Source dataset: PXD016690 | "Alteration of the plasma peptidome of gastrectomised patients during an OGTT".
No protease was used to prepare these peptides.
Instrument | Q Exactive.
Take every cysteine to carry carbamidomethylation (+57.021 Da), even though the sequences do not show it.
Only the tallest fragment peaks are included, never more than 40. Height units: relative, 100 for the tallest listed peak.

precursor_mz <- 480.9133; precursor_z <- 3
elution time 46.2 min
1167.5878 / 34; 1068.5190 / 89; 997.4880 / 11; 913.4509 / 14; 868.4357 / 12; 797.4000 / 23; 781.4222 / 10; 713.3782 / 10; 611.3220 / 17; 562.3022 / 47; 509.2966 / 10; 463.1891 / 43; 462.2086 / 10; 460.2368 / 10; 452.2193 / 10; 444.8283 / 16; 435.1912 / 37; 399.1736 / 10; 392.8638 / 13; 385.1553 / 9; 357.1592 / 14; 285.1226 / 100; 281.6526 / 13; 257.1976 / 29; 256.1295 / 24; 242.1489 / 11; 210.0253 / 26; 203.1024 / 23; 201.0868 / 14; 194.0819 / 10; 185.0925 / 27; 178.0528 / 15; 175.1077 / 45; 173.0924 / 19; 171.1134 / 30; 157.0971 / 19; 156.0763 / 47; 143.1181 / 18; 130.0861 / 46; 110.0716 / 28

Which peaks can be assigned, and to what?
156.0763 y1, 611.3220 y5, 797.4000 y6, 868.4357 y7, 997.4880 y8, 1068.5190 y9, 1167.5878 y10, 203.1024 b2, 185.0925 b2-H2O, 256.1295 b3-H2O, 175.1077 a2, 242.1489 int AVA, 110.0716 H immonium

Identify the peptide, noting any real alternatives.
TTAVAEAWARLDH (99%)

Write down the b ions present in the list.
b2.

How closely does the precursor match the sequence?
The theoretical m/z is 480.9125, which gives an error of +1.6 ppm.

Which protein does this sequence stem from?
Tubulin alpha-1C chain (TUBA1C, Q9BQE3), residues 381 to 393.